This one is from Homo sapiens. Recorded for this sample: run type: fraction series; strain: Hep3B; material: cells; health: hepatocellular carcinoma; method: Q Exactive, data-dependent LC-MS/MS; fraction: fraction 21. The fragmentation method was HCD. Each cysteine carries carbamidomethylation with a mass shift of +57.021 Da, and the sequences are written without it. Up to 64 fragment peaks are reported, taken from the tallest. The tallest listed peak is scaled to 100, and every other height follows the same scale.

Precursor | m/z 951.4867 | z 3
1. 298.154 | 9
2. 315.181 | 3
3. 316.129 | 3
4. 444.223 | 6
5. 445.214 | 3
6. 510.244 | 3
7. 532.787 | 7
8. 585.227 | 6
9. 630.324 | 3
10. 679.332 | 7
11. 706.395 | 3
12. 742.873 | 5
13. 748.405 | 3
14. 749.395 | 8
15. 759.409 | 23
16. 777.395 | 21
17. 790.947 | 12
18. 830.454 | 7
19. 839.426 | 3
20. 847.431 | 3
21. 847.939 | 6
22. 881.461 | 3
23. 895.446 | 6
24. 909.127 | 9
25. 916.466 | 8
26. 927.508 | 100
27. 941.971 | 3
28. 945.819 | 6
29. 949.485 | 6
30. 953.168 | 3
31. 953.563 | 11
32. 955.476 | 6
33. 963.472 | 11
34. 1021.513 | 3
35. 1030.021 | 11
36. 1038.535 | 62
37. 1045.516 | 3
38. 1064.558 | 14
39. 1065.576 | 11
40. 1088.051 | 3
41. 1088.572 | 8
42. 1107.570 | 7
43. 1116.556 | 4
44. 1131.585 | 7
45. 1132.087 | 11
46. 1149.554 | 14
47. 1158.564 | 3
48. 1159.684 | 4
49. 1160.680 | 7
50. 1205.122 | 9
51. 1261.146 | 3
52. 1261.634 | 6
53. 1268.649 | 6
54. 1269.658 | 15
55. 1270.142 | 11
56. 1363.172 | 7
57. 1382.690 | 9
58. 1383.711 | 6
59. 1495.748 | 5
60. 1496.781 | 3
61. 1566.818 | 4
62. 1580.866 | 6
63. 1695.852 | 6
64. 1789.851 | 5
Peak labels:
| m/z | ion |
|---|---|
| 759.409 | y6 |
| 830.454 | y7 |
| 927.508 | y8 |
| 1064.558 | y9 |
| 532.787 | y9 2+ |
| 1268.649 | y11 |
| 1382.690 | y12 |
| 748.405 | y13 2+ |
| 1566.818 | y14 |
| 847.939 | y15 2+ |
| 916.466 | y16 2+ |
| 1038.535 | y18 2+ |
| 1088.051 | y19 2+ |
| 1131.585 | y20 2+ |
| 1205.122 | y21 2+ |
| 1269.658 | y22 2+ |
| 315.181 | b2 |
| 444.223 | b3 |
| 777.395 | b6 |
| 1021.513 | b8 |
| 1158.564 | b9 |
| 679.332 | b11 2+ |
| 963.472 | b16 2+ |
| 839.426 | y15-NH3 2+ |
| 1030.021 | y18-NH3 2+ |
| 1261.146 | y22-NH3 2+ |
| 298.154 | b2-NH3 |
| 749.395 | a6 |
| 945.819 | precursor-NH3 3+ |
| 316.129 | int WE |
| 510.244 | int PFHQ |
| 1132.087 | y20 2+ 13C |
Peptide: KWEFSVPFHQALNGFHPAPLCTIR
Probability correct: 0.99
Modifications: only the fixed ones | Elemental formula: C134H194N36O32S | Precursor mass error: +0.1 ppm | Bond coverage: 15 of 23 | From protein: Damage-control phosphatase ARMT1 (ARMT1, Q9H993) | Location: 378-401 | Precursor neutral mass: 2851.438 Da | Order taken from the database: K1-W2, P7-F8, G14-F15, P19-R24